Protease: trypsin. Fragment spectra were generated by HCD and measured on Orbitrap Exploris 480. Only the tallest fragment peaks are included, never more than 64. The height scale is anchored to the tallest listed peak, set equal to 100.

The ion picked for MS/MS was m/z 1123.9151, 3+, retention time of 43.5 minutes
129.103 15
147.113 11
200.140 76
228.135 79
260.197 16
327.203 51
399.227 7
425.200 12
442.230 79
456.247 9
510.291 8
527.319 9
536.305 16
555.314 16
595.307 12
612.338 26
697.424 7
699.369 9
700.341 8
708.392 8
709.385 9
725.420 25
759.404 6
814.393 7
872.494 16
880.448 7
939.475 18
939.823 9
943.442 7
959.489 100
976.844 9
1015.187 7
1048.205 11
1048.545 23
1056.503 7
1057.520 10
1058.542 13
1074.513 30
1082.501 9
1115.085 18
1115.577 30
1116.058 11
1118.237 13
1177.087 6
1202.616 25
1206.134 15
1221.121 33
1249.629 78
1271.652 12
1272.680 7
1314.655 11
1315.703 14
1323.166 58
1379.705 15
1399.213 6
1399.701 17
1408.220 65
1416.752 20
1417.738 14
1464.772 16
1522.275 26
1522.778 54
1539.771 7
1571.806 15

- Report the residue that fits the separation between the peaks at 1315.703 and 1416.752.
  A gap of 101.049 fits threonine (T), residue mass 101.048.

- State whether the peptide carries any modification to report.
  Yes. Mods: deamidation on N22.

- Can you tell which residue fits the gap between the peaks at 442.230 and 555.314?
  Spacing 113.084 -> leucine or isoleucine (L/I), residue mass 113.084.

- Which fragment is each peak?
  147.113 [y1+], 260.197 [y2+], 536.305 [y4+], 699.369 [y5+], 959.489 [y7+], 1074.513 [y8+], 1202.616 [y9+], 1315.703 [y10+], 1416.752 [y11+], 1058.542 [y17++], 1115.085 [y18++], 1221.121 [y20++], 1249.629 [y21++], 1323.166 [y22++], 1379.705 [y23++], 1408.220 [y24++], 1464.772 [y25++], 1522.275 [y26++], 1015.187 [y26+++], 1571.806 [y27++], 1048.205 [y27+++], 228.135 [b2+], 327.203 [b3+], 442.230 [b4+], 555.314 [b5+], 612.338 [b6+], 725.420 [b7+], 872.494 [b8+], 1206.134 [b22++], 1417.738 [b25++], 129.103 [y1-H2O+], 1056.503 [y8-H2O+], 1399.701 [y11-NH3+], 1314.655 [y22-NH3++], 1399.213 [y24-H2O++], 425.200 [b4-NH3+], 595.307 [b6-NH3+], 708.392 [b7-NH3+], 200.140 [a2+], 527.319 [a5+], 697.424 [a7+], 1118.237 [parent-NH3+++], 399.227 [int. DIGL], 1048.545 [y27+++ iso1], 1115.577 [y18++ iso1], 1522.778 [y26++ iso1]

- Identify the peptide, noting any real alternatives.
  - NLVDIGLFGPDIKNDENVTIKN(deam)PYYFELK (very strong)